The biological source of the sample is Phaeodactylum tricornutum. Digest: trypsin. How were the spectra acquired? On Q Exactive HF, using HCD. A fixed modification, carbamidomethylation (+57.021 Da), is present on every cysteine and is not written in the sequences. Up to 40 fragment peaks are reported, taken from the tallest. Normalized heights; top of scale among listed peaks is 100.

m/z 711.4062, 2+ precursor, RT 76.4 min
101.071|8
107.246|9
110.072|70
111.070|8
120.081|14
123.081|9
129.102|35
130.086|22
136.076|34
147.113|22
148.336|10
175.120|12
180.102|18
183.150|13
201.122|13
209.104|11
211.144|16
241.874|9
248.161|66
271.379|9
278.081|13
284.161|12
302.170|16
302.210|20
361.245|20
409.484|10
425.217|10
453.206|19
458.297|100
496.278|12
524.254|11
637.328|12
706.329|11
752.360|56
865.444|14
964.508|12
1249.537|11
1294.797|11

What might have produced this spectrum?
DSLHALDLVPLTK, 99%

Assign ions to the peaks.
imm(H) (110.072); y1-H2O (129.102); y1-NH3 (130.086); y1 (147.113); internal PL-CO (183.150); internal SL (201.122); internal HA (209.104); internal PL (211.144); y2 (248.161); y3 (361.245); a4 (425.217); b4 (453.206); y4 (458.297); b5 (524.254); b6 (637.328); b7 (752.360); b8 (865.444); b9 (964.508)